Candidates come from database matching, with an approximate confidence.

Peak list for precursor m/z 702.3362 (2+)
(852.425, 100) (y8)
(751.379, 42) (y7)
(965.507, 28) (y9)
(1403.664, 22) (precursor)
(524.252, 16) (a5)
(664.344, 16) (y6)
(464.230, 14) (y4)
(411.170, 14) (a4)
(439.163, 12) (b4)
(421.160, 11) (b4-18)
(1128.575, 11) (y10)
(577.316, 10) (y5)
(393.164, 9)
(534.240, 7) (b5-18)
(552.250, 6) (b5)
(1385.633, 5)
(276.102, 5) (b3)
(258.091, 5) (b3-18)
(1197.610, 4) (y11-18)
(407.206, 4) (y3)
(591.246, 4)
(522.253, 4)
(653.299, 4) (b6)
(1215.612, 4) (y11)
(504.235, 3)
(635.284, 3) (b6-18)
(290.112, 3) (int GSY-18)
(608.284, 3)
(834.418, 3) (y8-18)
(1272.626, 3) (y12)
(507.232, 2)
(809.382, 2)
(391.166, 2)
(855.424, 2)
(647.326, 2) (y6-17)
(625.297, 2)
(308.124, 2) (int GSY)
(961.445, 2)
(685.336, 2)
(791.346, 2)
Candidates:
1. MGSYITSSIGTMR, confident, 99%
Modified residues: none
Molecular formula: C58H98N16O20S2
Monoisotopic mass: 1402.6585 Da
Share of listed intensity explained: 89%
Bonds covered: 10 of 12
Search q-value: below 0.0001
Order not shown by the fragments: T11-R13

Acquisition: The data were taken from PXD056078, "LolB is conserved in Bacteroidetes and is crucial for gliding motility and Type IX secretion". The sample analysed here came from Flavobacterium johnsoniae. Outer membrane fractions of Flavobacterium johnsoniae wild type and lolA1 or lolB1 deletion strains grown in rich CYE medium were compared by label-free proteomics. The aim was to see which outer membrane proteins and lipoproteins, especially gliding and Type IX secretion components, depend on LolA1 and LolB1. The digestion used trypsin. Note that the instrument was timsTOF Pro.